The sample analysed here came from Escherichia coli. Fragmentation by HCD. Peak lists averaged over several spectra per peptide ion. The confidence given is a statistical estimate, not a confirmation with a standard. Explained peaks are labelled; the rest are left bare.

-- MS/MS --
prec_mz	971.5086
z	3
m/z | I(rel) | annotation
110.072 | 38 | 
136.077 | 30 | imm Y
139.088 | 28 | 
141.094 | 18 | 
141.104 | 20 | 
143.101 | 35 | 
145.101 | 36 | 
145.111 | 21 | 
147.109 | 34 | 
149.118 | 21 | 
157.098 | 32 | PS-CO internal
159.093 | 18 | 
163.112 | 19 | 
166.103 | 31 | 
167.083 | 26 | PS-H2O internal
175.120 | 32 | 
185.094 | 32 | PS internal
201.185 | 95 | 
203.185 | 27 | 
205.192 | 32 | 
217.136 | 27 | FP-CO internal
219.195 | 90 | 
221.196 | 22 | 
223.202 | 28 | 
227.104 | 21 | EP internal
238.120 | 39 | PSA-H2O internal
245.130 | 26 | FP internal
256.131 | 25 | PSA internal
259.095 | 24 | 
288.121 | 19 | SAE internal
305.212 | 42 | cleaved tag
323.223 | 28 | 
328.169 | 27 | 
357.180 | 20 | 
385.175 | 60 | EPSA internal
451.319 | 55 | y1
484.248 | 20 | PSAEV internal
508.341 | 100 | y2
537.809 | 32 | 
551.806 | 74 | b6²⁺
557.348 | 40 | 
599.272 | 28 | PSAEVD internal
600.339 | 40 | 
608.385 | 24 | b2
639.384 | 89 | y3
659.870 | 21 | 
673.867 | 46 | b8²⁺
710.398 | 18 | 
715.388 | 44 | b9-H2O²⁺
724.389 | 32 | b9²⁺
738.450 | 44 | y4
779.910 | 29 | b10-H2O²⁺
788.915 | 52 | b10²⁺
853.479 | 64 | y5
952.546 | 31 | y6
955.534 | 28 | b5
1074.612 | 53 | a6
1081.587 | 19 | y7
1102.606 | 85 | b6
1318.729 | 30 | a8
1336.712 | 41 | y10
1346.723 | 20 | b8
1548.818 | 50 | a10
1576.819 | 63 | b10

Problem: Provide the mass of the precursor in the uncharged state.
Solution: Computed: 2911.504 Da. Method: (m/z − 1.00728) × 3.

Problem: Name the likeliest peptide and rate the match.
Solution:
* [+304.2054]-FRPSYFPFTEPSAEVDVMGK[+304.2054] | firm, 99%

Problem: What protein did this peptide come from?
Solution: Phenylalanine--tRNA ligase alpha subunit (pheS, P08312), residues 243 to 262.